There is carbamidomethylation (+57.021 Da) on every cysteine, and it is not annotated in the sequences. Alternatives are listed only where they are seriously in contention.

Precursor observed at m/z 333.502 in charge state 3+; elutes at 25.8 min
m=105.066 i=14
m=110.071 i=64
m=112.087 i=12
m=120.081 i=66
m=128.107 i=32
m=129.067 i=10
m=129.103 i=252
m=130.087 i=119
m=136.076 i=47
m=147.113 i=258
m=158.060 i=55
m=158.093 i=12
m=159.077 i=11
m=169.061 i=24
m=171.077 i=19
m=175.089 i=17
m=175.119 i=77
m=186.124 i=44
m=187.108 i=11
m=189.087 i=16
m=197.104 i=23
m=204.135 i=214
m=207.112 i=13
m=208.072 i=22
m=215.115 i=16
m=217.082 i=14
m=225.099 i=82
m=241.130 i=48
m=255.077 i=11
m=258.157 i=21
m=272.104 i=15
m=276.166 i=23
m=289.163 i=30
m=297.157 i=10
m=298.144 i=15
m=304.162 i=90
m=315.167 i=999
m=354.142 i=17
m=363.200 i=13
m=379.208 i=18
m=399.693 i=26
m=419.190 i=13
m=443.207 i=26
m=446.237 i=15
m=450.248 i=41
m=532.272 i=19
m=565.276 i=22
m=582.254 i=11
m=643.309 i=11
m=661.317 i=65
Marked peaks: 110.071 -> immonium H | 112.087 -> immonium R-17 | 158.093 -> y1-17 | 175.119 -> y1 | 304.162 -> y2 | 399.693 -> y6^2 | 419.190 -> y3 | 443.207 -> y7^2 | 532.272 -> y4 | 643.309 -> y5-18 | 661.317 -> y5
First choice: ISHELDER - probable, 90%
Mods: none; Share of listed intensity explained: 13%; Protein: RNA-binding protein spenito (A0A8R2DN63); Location: 127-134; Species: Bombyx mori; Stretches of unproven order: none

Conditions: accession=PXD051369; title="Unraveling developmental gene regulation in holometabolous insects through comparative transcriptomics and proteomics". Sample organism: Bombyx mori. Sample conditions: material: whole animal; time: pupa, day 3 post-pupation; stage: pupa. Digestion was done with trypsin. Acquired on Orbitrap Exploris 480 with HCD.